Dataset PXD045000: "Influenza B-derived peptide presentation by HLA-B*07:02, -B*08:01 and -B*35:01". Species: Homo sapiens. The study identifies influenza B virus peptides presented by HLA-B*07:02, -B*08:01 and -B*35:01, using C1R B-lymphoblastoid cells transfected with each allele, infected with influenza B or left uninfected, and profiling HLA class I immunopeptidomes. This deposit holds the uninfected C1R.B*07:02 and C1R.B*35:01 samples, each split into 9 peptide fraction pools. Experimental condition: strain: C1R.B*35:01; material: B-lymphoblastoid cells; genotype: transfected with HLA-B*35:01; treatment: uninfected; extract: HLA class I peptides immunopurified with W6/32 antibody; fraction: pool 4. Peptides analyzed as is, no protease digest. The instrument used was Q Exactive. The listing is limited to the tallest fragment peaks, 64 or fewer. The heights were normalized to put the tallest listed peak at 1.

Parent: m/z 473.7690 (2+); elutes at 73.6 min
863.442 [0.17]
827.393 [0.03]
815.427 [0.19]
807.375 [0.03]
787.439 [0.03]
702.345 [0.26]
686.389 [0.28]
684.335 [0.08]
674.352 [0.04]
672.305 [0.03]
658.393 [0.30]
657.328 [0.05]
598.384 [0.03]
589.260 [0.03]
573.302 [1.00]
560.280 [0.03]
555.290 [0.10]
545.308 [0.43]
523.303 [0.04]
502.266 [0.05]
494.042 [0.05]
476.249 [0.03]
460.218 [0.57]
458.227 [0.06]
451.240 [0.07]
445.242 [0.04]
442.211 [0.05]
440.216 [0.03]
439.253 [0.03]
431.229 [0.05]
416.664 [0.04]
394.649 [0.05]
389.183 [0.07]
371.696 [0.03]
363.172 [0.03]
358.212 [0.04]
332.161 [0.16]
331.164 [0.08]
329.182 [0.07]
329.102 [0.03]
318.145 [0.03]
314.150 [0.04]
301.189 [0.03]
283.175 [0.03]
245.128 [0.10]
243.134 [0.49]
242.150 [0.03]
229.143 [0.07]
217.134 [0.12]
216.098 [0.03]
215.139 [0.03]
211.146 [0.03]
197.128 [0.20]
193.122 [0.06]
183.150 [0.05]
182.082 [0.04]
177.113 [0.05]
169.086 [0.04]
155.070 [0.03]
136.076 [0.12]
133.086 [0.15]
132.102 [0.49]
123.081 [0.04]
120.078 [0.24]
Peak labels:
y1 +L	132.102
b2 +IP	211.146
b3 +F	358.212
b4 +S	445.242
b5 +G	502.266
b6 +A	573.302
b7 +L	686.389
b8 +E	815.427
y2-18	243.134
b6-18	555.290
a2	183.150
a6	545.308
a7	658.393
a8	787.439
SGA internal	216.098
GAL internal	242.150
PFS-18 internal	314.150
SGAL internal	329.182
PFS internal	332.161
PFSG internal	389.183
PFSGA internal	460.218
Candidate peptides:
* IPFSGALEL: 0.70
* PLFSQLEI: 0.25
Observed mass: 945.523 Da